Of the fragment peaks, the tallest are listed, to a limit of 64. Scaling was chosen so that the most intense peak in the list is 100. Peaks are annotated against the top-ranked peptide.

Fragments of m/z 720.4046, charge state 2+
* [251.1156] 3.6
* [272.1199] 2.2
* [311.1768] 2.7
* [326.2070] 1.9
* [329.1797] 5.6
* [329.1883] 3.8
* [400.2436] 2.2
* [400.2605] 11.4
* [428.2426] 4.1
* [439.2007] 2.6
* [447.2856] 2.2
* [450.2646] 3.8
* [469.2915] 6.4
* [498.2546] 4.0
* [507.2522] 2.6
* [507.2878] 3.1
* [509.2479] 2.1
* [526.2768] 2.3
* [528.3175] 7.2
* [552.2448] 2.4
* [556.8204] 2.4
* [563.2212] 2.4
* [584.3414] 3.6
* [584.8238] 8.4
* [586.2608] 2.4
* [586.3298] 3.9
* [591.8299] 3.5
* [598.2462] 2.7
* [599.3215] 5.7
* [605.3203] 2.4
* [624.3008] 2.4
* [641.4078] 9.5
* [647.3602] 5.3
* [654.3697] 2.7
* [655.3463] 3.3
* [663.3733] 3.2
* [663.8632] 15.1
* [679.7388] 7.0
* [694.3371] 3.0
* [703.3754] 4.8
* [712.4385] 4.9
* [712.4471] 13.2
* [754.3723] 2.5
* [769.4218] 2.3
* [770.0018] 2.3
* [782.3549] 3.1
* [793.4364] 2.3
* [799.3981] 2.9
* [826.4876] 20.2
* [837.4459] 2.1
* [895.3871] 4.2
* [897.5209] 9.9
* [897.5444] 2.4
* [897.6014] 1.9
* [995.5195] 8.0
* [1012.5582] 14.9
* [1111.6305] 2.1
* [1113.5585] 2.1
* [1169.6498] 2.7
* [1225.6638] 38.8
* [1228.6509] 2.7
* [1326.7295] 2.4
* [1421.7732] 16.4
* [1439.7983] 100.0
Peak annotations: 400.2605 [y3], 528.3175 [y4], 641.4078 [y5], 712.4471 [y6], 826.4876 [y7], 897.5209 [y8], 1012.5582 [y9], 1111.6305 [y10], 584.8238 [y11²⁺], 1225.6638 [y12], 1326.7295 [y13], 663.8632 [y13²⁺], 329.1797 [b4], 428.2426 [b5], 799.3981 [b9], 647.3602 [b13²⁺], 995.5195 [y9-NH3], 655.3463 [y13-NH3²⁺], 311.1768 [b4-H2O], 782.3549 [b9-NH3], 1439.7983 [precursor]
Assignment: LTGGVDANALQRPK, very strong
Modified residues: none | Formula: C61H106N20O20 | Theoretical neutral mass: 1438.7892 Da | Precursor mass error: +3.8 ppm | Intensity explained: 66% | Bond coverage: 12 of 13 | Specificity: one end was not made by the enzyme | Residues whose order the peaks leave open: R12-P13

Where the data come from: This one is from Caulobacter vibrioides NA1000. Conditions of this sample: strain: NA1000; material: whole cells. Digest: trypsin. Instrument of acquisition: timsTOF Pro.